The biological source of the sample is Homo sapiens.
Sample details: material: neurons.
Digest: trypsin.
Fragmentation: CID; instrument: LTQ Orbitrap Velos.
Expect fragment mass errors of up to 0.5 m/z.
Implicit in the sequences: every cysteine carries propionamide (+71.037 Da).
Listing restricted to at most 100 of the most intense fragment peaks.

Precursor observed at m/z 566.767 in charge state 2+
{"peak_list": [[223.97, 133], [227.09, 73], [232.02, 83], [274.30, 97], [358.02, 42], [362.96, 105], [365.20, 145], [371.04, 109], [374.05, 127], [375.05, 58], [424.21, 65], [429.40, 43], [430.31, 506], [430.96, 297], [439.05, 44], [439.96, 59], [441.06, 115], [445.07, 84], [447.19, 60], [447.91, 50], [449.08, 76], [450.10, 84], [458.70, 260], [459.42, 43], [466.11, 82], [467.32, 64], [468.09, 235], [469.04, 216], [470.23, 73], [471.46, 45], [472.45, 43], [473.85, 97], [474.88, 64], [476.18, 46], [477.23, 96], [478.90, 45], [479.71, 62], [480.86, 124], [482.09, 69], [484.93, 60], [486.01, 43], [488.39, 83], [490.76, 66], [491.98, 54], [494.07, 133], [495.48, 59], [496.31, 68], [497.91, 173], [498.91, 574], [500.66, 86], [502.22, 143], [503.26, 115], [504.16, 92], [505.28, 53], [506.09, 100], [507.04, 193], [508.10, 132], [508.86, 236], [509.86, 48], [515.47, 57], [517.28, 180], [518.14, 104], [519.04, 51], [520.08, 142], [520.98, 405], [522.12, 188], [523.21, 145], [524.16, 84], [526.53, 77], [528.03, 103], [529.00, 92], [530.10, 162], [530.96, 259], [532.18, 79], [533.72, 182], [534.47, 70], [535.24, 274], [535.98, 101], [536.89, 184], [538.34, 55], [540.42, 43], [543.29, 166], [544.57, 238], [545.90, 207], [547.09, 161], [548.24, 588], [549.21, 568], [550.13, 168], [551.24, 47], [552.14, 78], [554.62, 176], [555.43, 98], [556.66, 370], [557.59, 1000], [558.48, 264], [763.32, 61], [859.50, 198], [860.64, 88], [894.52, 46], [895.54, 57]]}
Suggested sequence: WSPQVSEDGK (probable, 90%)
Calculated monoisotopic mass: 1131.5197 Da
Explained intensity: 17%
Bond coverage: 4 of 9
Observed mass: 1131.519 Da
Peptide ends: one end was not made by the enzyme
Residues the ladder does not order: Q4-V5, S6-K10
Assigned peaks:
- precursor-H2O++, 557.59
- y8++, 430.31
- y5, 535.24
- y8, 859.50
- b3, 371.04
- b2, 274.30
- y9++, 473.85
- y8 iso1, 860.64